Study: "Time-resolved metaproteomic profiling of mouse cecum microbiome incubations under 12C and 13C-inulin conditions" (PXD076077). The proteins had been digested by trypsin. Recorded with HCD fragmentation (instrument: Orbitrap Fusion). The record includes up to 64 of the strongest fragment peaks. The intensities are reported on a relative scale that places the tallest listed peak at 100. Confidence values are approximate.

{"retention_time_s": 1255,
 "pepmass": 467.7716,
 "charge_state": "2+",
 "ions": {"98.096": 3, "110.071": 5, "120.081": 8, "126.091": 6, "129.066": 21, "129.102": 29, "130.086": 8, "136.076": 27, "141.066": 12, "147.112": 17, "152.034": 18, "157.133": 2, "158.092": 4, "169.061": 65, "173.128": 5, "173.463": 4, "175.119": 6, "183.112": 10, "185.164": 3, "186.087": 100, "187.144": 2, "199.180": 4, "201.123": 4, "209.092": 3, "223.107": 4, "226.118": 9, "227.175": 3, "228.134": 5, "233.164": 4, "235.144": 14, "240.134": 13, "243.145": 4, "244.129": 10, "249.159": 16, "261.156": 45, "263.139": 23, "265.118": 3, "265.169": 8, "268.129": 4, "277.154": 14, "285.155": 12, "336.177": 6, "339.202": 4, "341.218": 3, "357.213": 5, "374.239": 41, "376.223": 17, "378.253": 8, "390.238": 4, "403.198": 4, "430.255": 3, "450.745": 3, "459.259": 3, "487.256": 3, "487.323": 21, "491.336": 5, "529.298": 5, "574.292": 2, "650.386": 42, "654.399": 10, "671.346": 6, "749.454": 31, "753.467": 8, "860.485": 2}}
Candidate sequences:
#1 GQVYILNK - 0.99
Modified residues: none | Chemical formula: C43H71N11O12 | Monoisotopic mass: 933.5284 Da | Error: +0.3 ppm | Matched intensity: 72% | Backbone bonds with an ion: 6 of 7 | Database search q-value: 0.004 | Precursor neutral mass: 933.529 Da | Residues the ladder does not order: G1-Q2
Fragment annotation: 147.11 y1, 261.16 y2, 374.24 y3, 487.32 y4, 650.39 y5, 749.45 y6, 186.09 b2, 285.16 b3, 129.10 y1-H2O, 130.09 y1-NH3, 243.15 y2-H2O, 244.13 y2-NH3, 357.21 y3-NH3, 860.49 y7-NH3, 169.06 b2-NH3, 268.13 b3-NH3, 158.09 a2, 459.26 prec-NH3²⁺, 199.18 internal IL-CO, 227.18 internal IL, 228.13 internal QV, 235.14 internal VY-CO, 249.16 internal YI-CO, 263.14 internal VY, 277.15 internal YI, 341.22 internal ILN, 376.22 internal VYI, 390.24 internal YIL, 136.08 immonium Y